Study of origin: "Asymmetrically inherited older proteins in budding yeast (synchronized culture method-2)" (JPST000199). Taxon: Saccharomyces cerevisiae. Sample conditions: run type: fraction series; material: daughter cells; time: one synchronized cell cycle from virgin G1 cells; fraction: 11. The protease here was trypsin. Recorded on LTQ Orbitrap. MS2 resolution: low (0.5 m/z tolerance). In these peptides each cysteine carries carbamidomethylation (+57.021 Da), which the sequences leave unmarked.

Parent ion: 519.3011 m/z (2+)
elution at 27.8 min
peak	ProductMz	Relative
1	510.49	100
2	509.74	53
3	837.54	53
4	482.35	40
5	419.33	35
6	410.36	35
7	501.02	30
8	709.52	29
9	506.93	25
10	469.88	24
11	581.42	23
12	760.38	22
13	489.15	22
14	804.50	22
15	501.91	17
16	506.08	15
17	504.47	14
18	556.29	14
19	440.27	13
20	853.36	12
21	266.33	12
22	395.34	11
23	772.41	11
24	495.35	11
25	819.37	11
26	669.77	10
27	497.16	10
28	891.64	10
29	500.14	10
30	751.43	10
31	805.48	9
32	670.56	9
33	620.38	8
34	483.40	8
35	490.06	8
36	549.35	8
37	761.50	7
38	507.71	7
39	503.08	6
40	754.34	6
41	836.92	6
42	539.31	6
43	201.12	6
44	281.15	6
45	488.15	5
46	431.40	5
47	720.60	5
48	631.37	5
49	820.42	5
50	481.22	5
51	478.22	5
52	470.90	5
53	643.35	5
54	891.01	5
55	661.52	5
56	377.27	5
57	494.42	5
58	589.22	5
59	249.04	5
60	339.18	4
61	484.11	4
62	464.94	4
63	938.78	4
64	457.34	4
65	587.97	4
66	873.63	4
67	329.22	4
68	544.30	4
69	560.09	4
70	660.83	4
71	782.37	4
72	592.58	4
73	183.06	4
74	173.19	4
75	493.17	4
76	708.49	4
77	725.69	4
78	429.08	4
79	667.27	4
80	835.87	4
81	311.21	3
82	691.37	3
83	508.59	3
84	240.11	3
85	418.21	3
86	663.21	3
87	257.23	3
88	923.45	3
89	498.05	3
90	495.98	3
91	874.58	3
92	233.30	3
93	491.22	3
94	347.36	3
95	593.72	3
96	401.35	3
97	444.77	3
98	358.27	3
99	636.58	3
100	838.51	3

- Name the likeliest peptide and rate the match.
  VTQQVSELK(+6) [0.99]

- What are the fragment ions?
  266.33 -> y2 | 395.34 -> y3 | 482.35 -> y4 | 581.42 -> y5 | 709.52 -> y6 | 837.54 -> y7 | 419.33 -> y7++ | 469.88 -> y8++ | 201.12 -> b2 | 329.22 -> b3 | 457.34 -> b4 | 556.29 -> b5 | 643.35 -> b6 | 772.41 -> b7 | 377.27 -> y3-H2O | 410.36 -> y7-H2O++ | 311.21 -> b3-H2O | 440.27 -> b4-NH3 | 539.31 -> b5-NH3 | 173.19 -> a2 | 510.49 -> p-H2O++ | 483.40 -> y4 13C | 838.51 -> y7 13C

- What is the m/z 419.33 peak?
  m/z 419.33 corresponds to y7++, i.e. the last 7 residues (QQVSELK), charge 2+.

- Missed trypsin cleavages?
  No site was missed.

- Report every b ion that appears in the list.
  b2, b3, b4, b5, b6 and b7.

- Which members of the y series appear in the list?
  y2, y3, y4, y5, y6, y7 and y8.